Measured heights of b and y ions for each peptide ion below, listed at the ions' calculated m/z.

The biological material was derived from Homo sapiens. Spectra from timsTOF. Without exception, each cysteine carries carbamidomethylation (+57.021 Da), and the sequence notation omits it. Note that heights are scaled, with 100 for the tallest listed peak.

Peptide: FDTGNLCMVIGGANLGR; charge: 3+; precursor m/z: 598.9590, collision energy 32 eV
345.224	44	y3
459.267	49	y4
530.305	30	y5
535.215	63	b5
587.326	33	y6
644.347	57	y7
648.299	43	b6
757.432	100	y8
856.500	23	y9
939.370	23	b8
987.540	25	y10
1038.438	16	b9

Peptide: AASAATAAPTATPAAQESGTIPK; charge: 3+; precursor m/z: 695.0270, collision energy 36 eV
372.188	77	b5
473.235	57	b6
515.319	75	y5
544.273	57	b7
549.793	68	y11++
602.351	68	y6
615.310	66	b8
686.359	100	y14++
712.362	35	b9
731.393	65	y7
734.886	74	y15++
770.404	72	y16++
813.410	46	b10
856.447	46	y18++
859.452	40	y8
884.447	64	b11
930.489	37	y9
985.495	25	b12
1001.526	52	y10
1098.579	98	y11
1199.627	54	y12
1224.622	66	b15
1270.664	45	y13
1371.711	48	y14
1468.764	36	y15

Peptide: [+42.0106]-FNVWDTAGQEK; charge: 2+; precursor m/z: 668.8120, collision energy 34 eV
276.155	34	y2
304.129	94	b2
403.198	37	b3
404.214	41	y3
461.235	62	y4
532.273	51	y5
589.277	42	b4
633.320	79	y6
704.304	19	b5
748.347	58	y7
805.352	16	b6
876.389	19	b7
933.410	16	b8
934.427	100	y8
1033.495	57	y9
1147.538	20	y10
1190.511	28	b10

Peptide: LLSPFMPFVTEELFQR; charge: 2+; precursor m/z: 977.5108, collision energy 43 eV
227.175	13	b2
303.178	8	y2
314.207	5	b3
411.260	7	b4
450.246	12	y3
558.329	14	b5
563.330	13	y4
689.369	60	b6
692.373	20	y5
786.422	7	b7
821.415	100	y6
922.463	28	y7
933.490	4	b8
1021.531	3	y8
1032.559	8	b9
1133.606	9	b10
1168.600	13	y9
1262.649	6	b11
1265.652	68	y10
1391.692	4	b12
1396.693	10	y11
1504.776	4	b13
1543.761	5	y12
1640.814	3	y13

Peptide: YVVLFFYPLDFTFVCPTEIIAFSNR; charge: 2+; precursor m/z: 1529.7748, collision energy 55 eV
289.162	79	y2
376.194	77	y3
523.262	72	y4
594.299	60	y5
707.383	100	y6
769.428	25	b6
820.468	37	y7
932.492	39	b7
1050.558	21	y9
1307.641	67	y11
1406.710	55	y12
1505.771	35	b12
1654.826	18	y14

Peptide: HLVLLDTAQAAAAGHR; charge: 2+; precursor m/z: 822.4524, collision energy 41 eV
251.150	34	b2
312.178	47	y2
350.219	81	b3
369.199	33	y3
440.236	59	y4
463.303	84	b4
511.274	30	y5
576.387	76	b5
582.311	51	y6
653.348	100	y7
691.414	41	b6
781.406	35	y8
852.443	32	y9
863.499	47	b8
953.491	42	y10
991.557	35	b9
1062.594	37	b10
1068.518	89	y11
1133.631	35	b11
1181.602	18	y12
1275.706	28	b13
1294.686	36	y13
1393.755	29	y14
1506.839	19	y15

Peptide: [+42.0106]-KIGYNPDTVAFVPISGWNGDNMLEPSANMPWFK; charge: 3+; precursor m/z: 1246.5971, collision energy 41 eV
539.263	100	y9++
577.313	100	y4
624.817	95	b11++
822.935	59	b15++
931.452	45	b8
1001.507	50	b18++
1030.520	65	b9
1047.464	54	y18++
1077.519	28	y9
1090.980	64	y19++
1101.557	53	b10
1147.522	37	y20++
1196.048	61	y21++
1206.561	38	y10
1245.583	80	y22++
1248.626	81	b11
1331.136	59	b24++
1450.686	42	y12
1458.697	47	b27++
1581.239	44	b29++

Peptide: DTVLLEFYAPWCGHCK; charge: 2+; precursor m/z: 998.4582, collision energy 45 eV
307.143	60	y2
316.150	25	b3
429.234	33	b4
444.202	29	y3
501.224	84	y4
542.318	49	b5
661.254	40	y5
671.361	79	b6
818.429	60	b7
847.334	25	y6
944.387	72	y7
981.493	25	b8
1015.424	100	y8
1052.530	18	b9
1178.487	38	y9
1325.555	21	y10
1335.662	16	b11
1454.598	26	y11
1567.682	26	y12

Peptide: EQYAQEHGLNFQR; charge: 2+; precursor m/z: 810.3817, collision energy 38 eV
258.108	71	b2
303.178	89	y2
421.172	48	b3
492.209	23	b4
564.289	71	y4
620.267	100	b5
734.394	52	y6
749.310	40	b6
871.453	24	y7
886.369	49	b7
1000.496	63	y8
1056.474	29	b9
1128.554	83	y9
1170.517	30	b10
1199.592	32	y10
1362.655	30	y11

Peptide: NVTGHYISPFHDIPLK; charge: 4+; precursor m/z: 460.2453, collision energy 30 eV
357.250	85	y3
361.713	50	y6++
435.248	81	y7++
470.334	28	y4
483.774	55	y8++
527.290	79	y9++
585.361	78	y5
665.364	100	y11++
722.420	86	y6
869.488	39	y7
966.541	36	y8
1053.573	27	y9
1329.720	34	y11

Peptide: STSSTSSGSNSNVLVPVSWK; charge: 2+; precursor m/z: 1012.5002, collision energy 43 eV
420.224	42	y3
551.231	30	b6
616.345	100	y5
715.414	54	y6
782.316	39	b9
828.498	38	y7
927.566	33	y8
1128.641	19	y10
1196.503	17	b13
1309.587	41	b14
1408.655	25	b15
1473.770	17	y14
1560.802	38	y15

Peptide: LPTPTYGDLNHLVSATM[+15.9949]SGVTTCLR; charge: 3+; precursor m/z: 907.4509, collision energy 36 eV
448.234	20	y3
549.281	30	y4
571.271	45	y10++
650.305	57	y12++
650.329	53	y5
673.356	28	b6
711.375	27	b13++
749.397	88	y6
790.409	55	b15++
806.419	32	y7
840.933	71	b16++
845.404	56	b8
881.932	78	y16++
893.451	80	y8
914.451	71	b17++
938.474	40	y17++
957.967	100	b18++
958.488	48	b9
986.478	42	b19++
1024.499	22	y19++
1036.012	51	b20++
1086.536	41	b21++
1106.030	33	y20++
1141.534	40	y10
1156.554	18	y21++
1205.080	48	y22++
1209.590	67	b11
1273.617	27	b24++

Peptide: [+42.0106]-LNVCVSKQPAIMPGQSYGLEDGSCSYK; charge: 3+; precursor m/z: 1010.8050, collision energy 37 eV
557.239	35	y4
570.298	47	b10++
626.840	63	b11++
692.360	67	b12++
824.351	100	y15++
843.439	24	b7
876.942	68	b16++
889.872	60	y16++
945.362	25	y8
971.498	65	b8
1030.459	57	y19++
1058.446	79	y9
1115.467	25	y10
1202.051	91	y22++
1237.588	72	b23++
1278.531	32	y11
1365.563	43	y12
1383.712	63	b12
1647.696	39	y15

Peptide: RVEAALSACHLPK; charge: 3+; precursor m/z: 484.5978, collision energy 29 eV
244.166	39	y2
357.250	14	y3
385.219	55	b3
406.708	39	y7++
456.257	100	b4
494.309	25	y4
527.294	89	b5
640.378	49	b6
654.339	24	y5
725.376	27	y6
727.410	12	b7
798.447	16	b8
812.408	12	y7
1095.536	31	b10